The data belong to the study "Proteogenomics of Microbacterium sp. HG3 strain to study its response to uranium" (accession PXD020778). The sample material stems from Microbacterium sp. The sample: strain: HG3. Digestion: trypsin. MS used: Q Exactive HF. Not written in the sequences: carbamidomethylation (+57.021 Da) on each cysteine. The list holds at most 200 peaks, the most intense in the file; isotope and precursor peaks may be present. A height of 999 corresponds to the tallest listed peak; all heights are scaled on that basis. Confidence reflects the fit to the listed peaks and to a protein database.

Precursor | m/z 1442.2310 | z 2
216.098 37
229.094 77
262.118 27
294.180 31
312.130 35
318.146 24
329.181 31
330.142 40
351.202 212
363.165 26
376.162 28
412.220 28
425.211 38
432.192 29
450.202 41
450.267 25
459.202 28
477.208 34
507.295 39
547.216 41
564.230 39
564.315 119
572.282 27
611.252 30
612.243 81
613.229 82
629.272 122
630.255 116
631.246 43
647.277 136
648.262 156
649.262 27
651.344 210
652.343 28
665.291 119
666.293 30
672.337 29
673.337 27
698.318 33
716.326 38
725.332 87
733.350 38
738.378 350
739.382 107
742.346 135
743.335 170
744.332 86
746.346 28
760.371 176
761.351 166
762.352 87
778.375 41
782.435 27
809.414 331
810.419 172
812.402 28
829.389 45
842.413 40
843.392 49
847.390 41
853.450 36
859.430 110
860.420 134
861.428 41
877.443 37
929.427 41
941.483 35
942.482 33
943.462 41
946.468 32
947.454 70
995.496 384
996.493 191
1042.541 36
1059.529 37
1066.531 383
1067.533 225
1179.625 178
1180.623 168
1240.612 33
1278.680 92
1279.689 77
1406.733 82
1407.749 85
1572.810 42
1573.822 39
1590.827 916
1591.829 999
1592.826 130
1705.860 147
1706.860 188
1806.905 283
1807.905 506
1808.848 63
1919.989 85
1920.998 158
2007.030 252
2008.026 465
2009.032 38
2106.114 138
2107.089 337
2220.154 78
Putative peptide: STFNNTIVSITDPSGAVIAWASSGGVGFK
Estimated probability: 0.99
PTMs: none
Precursor mass error: +0.8 ppm
Share of listed intensity explained: 80%
Cleavages seen: 21 of 28
Protein match: 30S ribosomal protein S11 (rpsK, A0ACD4B3U1)
Observed mass: 2882.447 Da
Order not shown by the fragments: S1-N4, N5-T6, P13-S14, G15-A16, F28-K29
Annotation:
  216.10 int. NT
  229.09 int. NN
  262.12 int. FN
  294.18 y2
  312.13 int. NNT-H2O
  318.15 b3-H2O
  329.18 int. NTI
  330.14 int. NNT
  351.20 y3
  363.17 int. TFN
  376.16 int. FNN
  412.22 int. PSGAV
  432.19 b4-H2O
  450.20 b4
  450.27 y4
  477.21 int. TFNN
  507.30 y5
  547.22 b5-NH3
  564.32 y6
  647.28 b6-H2O
  648.26 b6-NH3
  649.26 b6-NH3 isotope
  651.34 y7
  652.34 y7 isotope
  665.29 b6
  666.29 b6 isotope
  738.38 y8
  739.38 y8 isotope
  760.37 b7-H2O
  761.35 b7-NH3
  762.35 b7-NH3 isotope
  778.38 b7
  809.41 y9
  810.42 y9 isotope
  859.43 b8-H2O
  860.42 b8-NH3
  861.43 b8-NH3 isotope
  877.44 b8
  946.47 b9-H2O
  947.45 b9-NH3
  995.50 y10
  996.49 y10 isotope
  1066.53 y11
  1067.53 y11 isotope
  1179.63 y12
  1180.62 y12 isotope
  1278.68 y13
  1279.69 y13 isotope
  1406.73 y15
  1572.81 y17-H2O
  1573.82 y17-H2O isotope
  1590.83 y17
  1591.83 y17 isotope
  1592.83 y17 2nd isotope
  1705.86 y18
  1706.86 y18 isotope
  1806.91 y19
  1807.91 y19 isotope
  1919.99 y20
  1921.00 y20 isotope
  2007.03 y21
  2008.03 y21 isotope
  2009.03 y21 2nd isotope
  2106.11 y22